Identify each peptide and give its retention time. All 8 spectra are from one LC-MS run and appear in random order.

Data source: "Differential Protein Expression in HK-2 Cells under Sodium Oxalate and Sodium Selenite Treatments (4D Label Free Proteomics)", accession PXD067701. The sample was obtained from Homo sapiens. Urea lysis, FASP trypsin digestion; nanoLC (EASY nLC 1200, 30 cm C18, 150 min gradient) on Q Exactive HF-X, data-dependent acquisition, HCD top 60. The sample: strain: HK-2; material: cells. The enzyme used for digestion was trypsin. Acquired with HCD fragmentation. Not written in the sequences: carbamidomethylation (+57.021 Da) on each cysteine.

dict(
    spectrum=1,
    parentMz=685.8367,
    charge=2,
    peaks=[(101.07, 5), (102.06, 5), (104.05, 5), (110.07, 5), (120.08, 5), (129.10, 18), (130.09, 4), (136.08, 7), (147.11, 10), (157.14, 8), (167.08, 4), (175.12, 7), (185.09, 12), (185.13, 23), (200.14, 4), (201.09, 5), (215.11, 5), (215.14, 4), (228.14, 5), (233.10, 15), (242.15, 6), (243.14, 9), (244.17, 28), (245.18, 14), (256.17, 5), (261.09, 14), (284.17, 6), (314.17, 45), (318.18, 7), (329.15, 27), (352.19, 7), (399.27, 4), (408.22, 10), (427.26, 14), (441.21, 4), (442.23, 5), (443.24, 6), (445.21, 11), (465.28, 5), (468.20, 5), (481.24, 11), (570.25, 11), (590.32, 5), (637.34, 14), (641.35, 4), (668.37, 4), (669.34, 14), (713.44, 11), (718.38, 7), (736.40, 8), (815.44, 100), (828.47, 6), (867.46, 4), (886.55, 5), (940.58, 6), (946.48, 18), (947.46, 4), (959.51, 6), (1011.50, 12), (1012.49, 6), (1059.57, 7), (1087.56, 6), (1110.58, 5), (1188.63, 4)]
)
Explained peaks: {"147.11": "y1", "318.18": "y3", "481.24": "y4", "637.34": "y6", "736.40": "y7", "867.46": "y8", "1011.50": "y10", "1110.58": "y11", "261.09": "b2", "129.10": "y1-H2O", "130.09": "y1-NH3", "102.06": "a1", "233.10": "a2", "104.05": "imm M", "136.08": "imm Y"}
Peptide candidates:
1. EMVGSMVGVYNGK [99%]
Elution time: 34.2 minutes

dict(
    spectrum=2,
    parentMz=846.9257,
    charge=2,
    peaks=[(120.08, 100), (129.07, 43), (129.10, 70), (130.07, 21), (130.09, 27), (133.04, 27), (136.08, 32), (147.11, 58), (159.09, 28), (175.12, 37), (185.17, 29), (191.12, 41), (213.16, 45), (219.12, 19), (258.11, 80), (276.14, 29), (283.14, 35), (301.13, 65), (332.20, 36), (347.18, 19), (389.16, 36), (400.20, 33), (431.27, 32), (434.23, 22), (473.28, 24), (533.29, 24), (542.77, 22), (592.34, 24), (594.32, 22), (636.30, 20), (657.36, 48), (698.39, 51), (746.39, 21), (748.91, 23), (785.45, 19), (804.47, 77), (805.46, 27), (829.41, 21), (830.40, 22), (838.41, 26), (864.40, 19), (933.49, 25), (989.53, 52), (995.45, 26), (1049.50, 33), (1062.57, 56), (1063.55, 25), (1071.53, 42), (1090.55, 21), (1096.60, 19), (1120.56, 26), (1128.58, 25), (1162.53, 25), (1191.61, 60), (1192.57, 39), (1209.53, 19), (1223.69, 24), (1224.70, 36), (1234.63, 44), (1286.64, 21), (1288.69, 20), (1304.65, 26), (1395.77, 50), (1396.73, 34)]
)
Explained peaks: {"147.11": "y1", "332.20": "y3", "431.27": "y4", "594.32": "y5", "804.47": "y7", "933.49": "y8", "1062.57": "y9", "1191.61": "y10", "1304.65": "y11", "129.07": "b2", "258.11": "b3", "389.16": "b4", "129.10": "y1-H2O", "130.09": "y1-NH3", "838.41": "prec-NH3 2+", "136.08": "imm Y"}
Peptide candidates:
1. GAEMLEEEPLYVNAK [99%]
Elution time: 54.6 minutes

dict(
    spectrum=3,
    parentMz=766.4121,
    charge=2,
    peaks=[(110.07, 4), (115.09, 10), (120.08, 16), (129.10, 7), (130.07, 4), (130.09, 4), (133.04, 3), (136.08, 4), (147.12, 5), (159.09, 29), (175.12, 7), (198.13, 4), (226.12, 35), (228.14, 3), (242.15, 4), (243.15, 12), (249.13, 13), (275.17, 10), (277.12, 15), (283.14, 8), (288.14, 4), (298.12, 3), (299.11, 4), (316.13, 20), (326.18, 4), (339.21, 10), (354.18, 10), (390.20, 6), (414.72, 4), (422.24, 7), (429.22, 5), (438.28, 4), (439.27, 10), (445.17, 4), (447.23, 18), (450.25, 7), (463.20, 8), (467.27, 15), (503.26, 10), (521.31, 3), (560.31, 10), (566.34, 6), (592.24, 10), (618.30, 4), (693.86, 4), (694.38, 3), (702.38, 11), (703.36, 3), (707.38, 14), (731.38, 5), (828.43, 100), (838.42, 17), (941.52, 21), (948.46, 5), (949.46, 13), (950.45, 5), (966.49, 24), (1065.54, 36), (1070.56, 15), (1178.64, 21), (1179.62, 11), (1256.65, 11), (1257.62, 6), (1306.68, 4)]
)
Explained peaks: {"147.12": "y1", "275.17": "y3", "390.20": "y4", "447.23": "y5", "560.31": "y6", "707.38": "y7", "838.42": "y8", "966.49": "y9", "1065.54": "y10", "1178.64": "y11", "1306.68": "y12", "702.38": "y13 2+", "226.12": "b3", "354.18": "b4", "467.27": "b5", "566.34": "b6", "1257.62": "b12", "129.10": "y1-H2O", "130.09": "y1-NH3", "429.22": "y5-H2O", "948.46": "y9-H2O", "949.46": "y9-NH3", "693.86": "y13-NH3 2+", "450.25": "b5-NH3", "198.13": "a3", "326.18": "a4", "228.14": "internal VQ", "242.15": "internal QL", "283.14": "internal GPQ", "438.28": "internal PQLV", "120.08": "imm F"}
Peptide candidates:
1. AGPQLVQMFIGDGAK [99%]
Elution time: 98.9 minutes

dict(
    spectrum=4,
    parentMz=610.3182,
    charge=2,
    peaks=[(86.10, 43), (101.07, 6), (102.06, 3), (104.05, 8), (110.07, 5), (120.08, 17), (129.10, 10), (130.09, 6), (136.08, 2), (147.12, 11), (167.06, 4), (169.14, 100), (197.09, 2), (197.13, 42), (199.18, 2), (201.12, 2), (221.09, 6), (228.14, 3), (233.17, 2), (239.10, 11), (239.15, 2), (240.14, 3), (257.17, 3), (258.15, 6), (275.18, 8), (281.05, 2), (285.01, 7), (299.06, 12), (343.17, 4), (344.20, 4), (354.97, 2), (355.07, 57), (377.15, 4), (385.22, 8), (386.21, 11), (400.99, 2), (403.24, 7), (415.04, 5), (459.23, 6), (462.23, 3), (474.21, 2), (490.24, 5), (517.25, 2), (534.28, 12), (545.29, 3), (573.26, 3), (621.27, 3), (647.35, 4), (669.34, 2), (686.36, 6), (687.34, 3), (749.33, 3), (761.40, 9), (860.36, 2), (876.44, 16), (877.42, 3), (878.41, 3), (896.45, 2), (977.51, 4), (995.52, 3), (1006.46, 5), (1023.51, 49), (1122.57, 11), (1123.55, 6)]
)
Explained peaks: {"147.12": "y1", "275.18": "y2", "403.24": "y3", "534.28": "y4", "647.35": "y5", "761.40": "y6", "876.44": "y7", "1023.51": "y8", "1122.57": "y9", "197.13": "b2", "344.20": "b3", "459.23": "b4", "573.26": "b5", "686.36": "b6", "129.10": "y1-H2O", "130.09": "y1-NH3", "258.15": "y2-NH3", "385.22": "y3-H2O", "386.21": "y3-NH3", "517.25": "y4-NH3", "1006.46": "y8-NH3", "669.34": "b6-NH3", "169.14": "a2", "228.14": "internal NL", "474.21": "internal DNLM", "490.24": "internal FDNL", "86.10": "imm L/I", "101.07": "imm Q", "104.05": "imm M", "120.08": "imm F"}
Peptide candidates:
1. PVFDNLMQQK [99%]
Elution time: 138.0 minutes

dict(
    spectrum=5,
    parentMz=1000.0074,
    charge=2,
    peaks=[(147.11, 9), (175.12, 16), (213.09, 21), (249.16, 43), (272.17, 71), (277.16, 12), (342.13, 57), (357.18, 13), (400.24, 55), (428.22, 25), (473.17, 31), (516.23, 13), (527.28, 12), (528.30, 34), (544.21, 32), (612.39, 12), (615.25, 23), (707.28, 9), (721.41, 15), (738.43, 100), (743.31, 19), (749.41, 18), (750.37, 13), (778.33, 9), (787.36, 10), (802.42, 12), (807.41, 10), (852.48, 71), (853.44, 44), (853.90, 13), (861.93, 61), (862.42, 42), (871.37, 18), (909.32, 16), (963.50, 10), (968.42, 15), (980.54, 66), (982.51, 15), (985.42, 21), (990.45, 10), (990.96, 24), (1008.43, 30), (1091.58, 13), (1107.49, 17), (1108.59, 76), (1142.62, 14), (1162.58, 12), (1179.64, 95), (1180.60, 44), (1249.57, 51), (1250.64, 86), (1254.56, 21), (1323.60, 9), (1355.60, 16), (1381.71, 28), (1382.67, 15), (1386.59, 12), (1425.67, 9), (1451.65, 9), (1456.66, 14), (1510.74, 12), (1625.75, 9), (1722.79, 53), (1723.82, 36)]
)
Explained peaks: {"175.12": "y1", "272.17": "y2", "400.24": "y3", "528.30": "y4", "738.43": "y6", "852.48": "y7", "980.54": "y8", "1108.59": "y9", "1179.64": "y10", "1381.71": "y12", "1510.74": "y13", "1625.75": "y14", "861.93": "y15 2+", "277.16": "b2", "721.41": "y6-NH3", "963.50": "y8-NH3", "1091.58": "y9-NH3", "1162.58": "y10-NH3", "249.16": "a2", "213.09": "internal PD", "342.13": "internal PDE", "473.17": "internal PDEM", "544.21": "internal PDEMA", "615.25": "internal PDEMAA"}
Peptide candidates:
1. YIPDEMAAQQNPLQQPR [99%]
Elution time: 44.0 minutes

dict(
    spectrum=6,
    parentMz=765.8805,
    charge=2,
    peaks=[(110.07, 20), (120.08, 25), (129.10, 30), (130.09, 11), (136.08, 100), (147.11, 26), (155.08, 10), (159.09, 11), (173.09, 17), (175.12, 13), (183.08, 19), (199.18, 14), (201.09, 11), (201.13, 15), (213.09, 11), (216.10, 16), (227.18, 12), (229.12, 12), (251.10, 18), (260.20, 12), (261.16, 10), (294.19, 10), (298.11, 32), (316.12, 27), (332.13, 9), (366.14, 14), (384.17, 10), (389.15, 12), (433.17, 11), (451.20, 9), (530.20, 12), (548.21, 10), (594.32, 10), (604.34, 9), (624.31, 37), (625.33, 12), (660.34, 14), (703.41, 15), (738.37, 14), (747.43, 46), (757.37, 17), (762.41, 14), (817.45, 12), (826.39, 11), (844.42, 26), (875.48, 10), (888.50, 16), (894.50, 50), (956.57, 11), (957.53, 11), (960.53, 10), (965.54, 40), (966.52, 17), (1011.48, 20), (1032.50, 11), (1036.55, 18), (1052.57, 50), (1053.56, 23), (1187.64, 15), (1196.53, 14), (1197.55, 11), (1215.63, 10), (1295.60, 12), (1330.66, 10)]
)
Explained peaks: {"147.11": "y1", "260.20": "y2", "747.43": "y7", "894.50": "y8", "965.54": "y9", "1052.57": "y10", "1215.63": "y11", "1330.66": "y12", "201.09": "b2", "316.12": "b3", "129.10": "y1-H2O", "130.09": "y1-NH3", "183.08": "b2-H2O", "298.11": "b3-H2O", "548.21": "b5-H2O", "173.09": "a2", "757.37": "prec-NH3 2+", "199.18": "internal LI-CO", "227.18": "internal LI", "251.10": "internal YS", "120.08": "imm F", "136.08": "imm Y"}
Peptide candidates:
1. EADYSAFGTDTLIK [99%]
Elution time: 60.8 minutes

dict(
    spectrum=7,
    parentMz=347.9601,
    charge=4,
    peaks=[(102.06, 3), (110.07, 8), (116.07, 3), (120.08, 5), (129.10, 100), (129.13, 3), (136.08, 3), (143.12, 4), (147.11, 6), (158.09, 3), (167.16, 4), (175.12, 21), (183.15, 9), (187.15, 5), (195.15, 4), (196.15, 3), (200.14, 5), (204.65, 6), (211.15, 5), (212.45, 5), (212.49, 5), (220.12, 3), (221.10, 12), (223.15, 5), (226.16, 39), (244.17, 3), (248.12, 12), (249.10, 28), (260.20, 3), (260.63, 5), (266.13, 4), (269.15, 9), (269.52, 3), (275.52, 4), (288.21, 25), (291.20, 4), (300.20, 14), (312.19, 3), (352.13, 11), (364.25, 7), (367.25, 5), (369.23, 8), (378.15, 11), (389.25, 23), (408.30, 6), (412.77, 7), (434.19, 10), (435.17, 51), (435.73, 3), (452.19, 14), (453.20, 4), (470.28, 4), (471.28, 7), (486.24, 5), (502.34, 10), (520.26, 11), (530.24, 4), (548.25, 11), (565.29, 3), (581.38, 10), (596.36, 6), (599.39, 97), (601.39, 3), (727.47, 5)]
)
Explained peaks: {"175.12": "y1", "288.21": "y2", "389.25": "y3", "502.34": "y4", "599.39": "y5", "300.20": "y5 2+", "364.25": "y6 2+", "412.77": "y7 2+", "275.52": "y7 3+", "266.13": "b2", "452.19": "b4", "565.29": "b5", "158.09": "y1-NH3", "581.38": "y5-H2O", "291.20": "y5-H2O 2+", "248.12": "b2-H2O", "249.10": "b2-NH3", "378.15": "b3-NH3", "434.19": "b4-H2O", "435.17": "b4-NH3", "548.25": "b5-NH3", "435.73": "b8-NH3 2+", "183.15": "internal LP-CO", "211.15": "internal LP", "226.16": "internal PK", "312.19": "internal PLT", "102.06": "imm E", "110.07": "imm H"}
Peptide candidates:
1. QHEGLPKPLTLR [99%]
Elution time: 21.9 minutes

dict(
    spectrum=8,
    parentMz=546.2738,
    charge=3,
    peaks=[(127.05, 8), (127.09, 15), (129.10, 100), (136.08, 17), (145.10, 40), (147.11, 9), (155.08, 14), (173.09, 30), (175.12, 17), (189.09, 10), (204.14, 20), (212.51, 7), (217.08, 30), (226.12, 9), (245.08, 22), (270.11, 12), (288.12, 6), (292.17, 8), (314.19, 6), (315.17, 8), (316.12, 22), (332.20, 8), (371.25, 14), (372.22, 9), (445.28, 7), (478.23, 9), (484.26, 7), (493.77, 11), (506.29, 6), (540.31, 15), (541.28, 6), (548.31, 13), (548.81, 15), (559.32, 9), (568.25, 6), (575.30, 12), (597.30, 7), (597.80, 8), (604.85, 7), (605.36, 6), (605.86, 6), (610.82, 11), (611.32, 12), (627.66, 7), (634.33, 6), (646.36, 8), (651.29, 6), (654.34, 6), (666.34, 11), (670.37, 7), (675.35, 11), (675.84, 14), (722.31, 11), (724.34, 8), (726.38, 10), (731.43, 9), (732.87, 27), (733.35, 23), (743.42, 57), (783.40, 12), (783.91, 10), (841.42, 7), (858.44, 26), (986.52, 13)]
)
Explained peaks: {"147.11": "y1", "204.14": "y2", "332.20": "y3", "445.28": "y4", "559.32": "y5", "646.36": "y6", "743.42": "y7", "858.44": "y8", "493.77": "y9 2+", "575.30": "y10 2+", "610.82": "y11 2+", "675.35": "y12 2+", "732.87": "y13 2+", "173.09": "b2", "288.12": "b3", "129.10": "y1-H2O", "314.19": "y3-H2O", "315.17": "y3-NH3", "726.38": "y7-NH3", "841.42": "y8-NH3", "666.34": "y12-H2O 2+", "724.34": "y13-NH3 2+", "155.08": "b2-H2O", "270.11": "b3-H2O", "145.10": "a2", "189.09": "internal TD-CO", "217.08": "internal TD", "245.08": "internal DE", "292.17": "internal YK", "316.12": "internal DEA", "478.23": "internal AYKD", "597.30": "internal PSNLQG", "136.08": "imm Y", "611.32": "y11 2+ iso1"}
Peptide candidates:
1. ATDEAYKDPSNLQGK [99%]
Elution time: 16.6 minutes